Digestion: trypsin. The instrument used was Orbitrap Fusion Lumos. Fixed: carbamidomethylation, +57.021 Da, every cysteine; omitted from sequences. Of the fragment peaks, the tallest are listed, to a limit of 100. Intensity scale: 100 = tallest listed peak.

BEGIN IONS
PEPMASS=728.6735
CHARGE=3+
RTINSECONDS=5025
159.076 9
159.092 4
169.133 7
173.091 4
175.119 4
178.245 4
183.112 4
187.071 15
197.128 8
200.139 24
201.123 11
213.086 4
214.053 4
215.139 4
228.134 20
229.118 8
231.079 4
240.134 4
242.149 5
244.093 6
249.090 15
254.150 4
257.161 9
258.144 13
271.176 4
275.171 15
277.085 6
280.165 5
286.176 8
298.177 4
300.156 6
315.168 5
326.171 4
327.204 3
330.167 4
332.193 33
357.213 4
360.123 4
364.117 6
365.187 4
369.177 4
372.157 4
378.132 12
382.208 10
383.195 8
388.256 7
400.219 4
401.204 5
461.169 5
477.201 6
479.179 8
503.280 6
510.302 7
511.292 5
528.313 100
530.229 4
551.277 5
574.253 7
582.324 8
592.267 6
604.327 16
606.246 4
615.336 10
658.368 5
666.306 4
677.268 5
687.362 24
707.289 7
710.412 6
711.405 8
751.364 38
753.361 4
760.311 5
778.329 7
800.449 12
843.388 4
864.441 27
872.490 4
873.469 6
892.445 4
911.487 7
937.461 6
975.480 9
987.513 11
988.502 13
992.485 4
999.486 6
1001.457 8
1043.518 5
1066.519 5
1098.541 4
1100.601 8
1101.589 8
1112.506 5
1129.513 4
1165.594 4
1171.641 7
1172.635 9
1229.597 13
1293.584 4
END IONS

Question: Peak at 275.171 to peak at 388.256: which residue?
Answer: Here the gap is 113.085, a match for leucine or isoleucine (L/I) with its residue mass of 113.084.

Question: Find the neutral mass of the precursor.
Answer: Mass (neutral) 2182.999 Da, computed as (m/z − 1.00728) × 3.

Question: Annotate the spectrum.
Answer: y2 (275.171), y3 (388.256), y4 (503.280), y5 (604.327), y6 (751.364), y7 (864.441), y11 (1293.584), y17^2+ (999.486), b2 (187.071), b3 (300.156), b4 (401.204), b6 (677.268), b7 (778.329), y2-H2O (257.161), y2-NH3 (258.144), y6-CH4SO (687.362), y7-CH4SO (800.449), y8-NH3 (975.480), y11-CH4SO (1229.597), b4-H2O (383.195), b5-H2O (530.229), b7-H2O (760.311), a2 (159.076), int AIT (286.176), int TLD (330.167), int TM[Oxidation]E-H2O (360.123), int M[Oxidation]TD (364.117), int TM[Oxidation]E (378.132), int IM[Oxidation]TD (477.201), int TM[Oxidation]ET (479.179)

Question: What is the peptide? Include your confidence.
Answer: DAITM[Oxidation]ETLDADQIM[Oxidation]TDIQK (confident)